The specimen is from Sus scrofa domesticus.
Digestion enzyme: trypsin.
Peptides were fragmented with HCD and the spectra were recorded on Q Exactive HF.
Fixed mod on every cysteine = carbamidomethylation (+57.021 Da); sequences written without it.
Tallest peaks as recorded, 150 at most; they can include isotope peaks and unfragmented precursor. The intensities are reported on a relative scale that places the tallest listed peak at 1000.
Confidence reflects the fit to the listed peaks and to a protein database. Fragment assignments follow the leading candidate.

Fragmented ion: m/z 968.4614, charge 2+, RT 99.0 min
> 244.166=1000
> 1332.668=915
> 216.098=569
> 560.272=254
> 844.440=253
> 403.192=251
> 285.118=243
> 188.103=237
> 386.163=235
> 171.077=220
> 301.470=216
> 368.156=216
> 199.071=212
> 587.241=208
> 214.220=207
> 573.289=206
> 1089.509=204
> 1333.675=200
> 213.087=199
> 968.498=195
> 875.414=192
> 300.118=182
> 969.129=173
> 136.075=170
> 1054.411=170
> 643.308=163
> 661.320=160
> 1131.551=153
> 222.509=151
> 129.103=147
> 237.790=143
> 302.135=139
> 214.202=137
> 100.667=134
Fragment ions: y1-H2O 129.103 | imm(Y) 136.075 | a2 188.103 | b2-NH3 199.071 | int PD 213.087 | b2 216.098 | y2 244.166 | b3-H2O 285.118 | int TEA 302.135 | b4-H2O 386.163 | int PDYLA 560.272 | y5 573.289 | int PDYLAT 661.320 | y8 844.440 | y12 1332.668 | y12 13C 1333.675
First choice: NTSTEAPDYLATVDVDPK, 90%
Molecular formula: C83H130N20O33
Calculated mass: 1934.9109 Da
Order not shown by the fragments: N1-T2, S3-A6, P7-L10, A11-V13, D14-D16, P17-K18